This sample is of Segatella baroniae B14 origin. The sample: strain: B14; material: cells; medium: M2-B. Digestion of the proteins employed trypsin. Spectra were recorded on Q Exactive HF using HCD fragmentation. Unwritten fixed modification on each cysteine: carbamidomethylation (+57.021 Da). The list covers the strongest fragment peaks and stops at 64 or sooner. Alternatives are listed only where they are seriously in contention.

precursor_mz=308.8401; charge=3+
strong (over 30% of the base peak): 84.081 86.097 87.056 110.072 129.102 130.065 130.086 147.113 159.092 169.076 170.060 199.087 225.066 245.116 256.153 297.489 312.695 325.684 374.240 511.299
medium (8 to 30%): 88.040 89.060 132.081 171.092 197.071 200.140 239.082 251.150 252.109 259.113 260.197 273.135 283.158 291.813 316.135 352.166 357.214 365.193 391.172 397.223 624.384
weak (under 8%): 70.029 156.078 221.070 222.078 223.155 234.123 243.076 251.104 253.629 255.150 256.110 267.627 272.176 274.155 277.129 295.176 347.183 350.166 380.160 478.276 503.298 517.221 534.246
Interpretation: NWLHNLK
How sure: secure
Modified residues: none
Theoretical neutral mass: 923.4977 Da
Intensity explained: 50%
Neutral mass: 923.498 Da
Order taken from the database: N1-W2
Peak annotations:
84.08,imm. K-NH3
86.10,imm. L/I
87.06,a1
110.07,imm. H
129.10,y1-H2O
130.09,y1-NH3
147.11,y1
159.09,imm. W
256.15,y4++
260.20,y2
267.63,b4-NH3++
273.14,a2
312.70,y5++
357.21,y3-NH3
365.19,int(LHN)
374.24,y3
397.22,y6-NH3++
478.28,int(LHNL)
511.30,y4
534.25,b4-NH3
624.38,y5